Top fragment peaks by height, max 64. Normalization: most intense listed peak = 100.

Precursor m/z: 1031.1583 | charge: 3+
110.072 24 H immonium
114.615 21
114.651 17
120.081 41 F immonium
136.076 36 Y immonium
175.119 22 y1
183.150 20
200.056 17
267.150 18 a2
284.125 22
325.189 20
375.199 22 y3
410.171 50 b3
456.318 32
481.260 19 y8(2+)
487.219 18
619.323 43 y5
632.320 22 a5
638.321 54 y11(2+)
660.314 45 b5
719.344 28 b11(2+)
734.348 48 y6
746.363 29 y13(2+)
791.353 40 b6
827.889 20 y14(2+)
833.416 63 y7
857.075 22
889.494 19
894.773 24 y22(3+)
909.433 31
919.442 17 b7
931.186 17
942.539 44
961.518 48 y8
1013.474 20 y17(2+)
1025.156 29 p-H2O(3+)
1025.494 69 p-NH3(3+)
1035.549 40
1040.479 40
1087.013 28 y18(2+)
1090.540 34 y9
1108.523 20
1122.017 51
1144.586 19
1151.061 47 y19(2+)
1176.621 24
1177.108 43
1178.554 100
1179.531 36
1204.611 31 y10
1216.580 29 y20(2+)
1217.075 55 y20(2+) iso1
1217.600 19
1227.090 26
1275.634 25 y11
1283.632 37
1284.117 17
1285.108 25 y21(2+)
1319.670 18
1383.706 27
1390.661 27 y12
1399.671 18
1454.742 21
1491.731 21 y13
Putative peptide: FFDLHMKFEELYTDANEKVDMIAER
Est. probability: 99%
Other contenders: none found
Chemical formula: C139H207N33O43S2 | Calculated mass: 3090.4467 Da | Precursor error: +2.1 ppm | Intensity explained: 57% | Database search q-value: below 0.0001 | Protein match: Ferritin Dps family protein (Celly_2509, F0RI45) | Protein positions: 46-70 | Residues the ladder does not order: F1-D3, E9-L11, M21-I22, A23-E24

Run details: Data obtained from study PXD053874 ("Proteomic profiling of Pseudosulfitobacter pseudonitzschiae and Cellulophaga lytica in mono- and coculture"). Species in the dataset: Cellulophaga lytica and Pseudosulfitobacter pseudonitzschiae. The sample: material: cells from agar colonies; medium: RMAR agar (1.2% agar). enzyme=trypsin. Peptides were fragmented with HCD and the spectra were recorded on Orbitrap Exploris 480.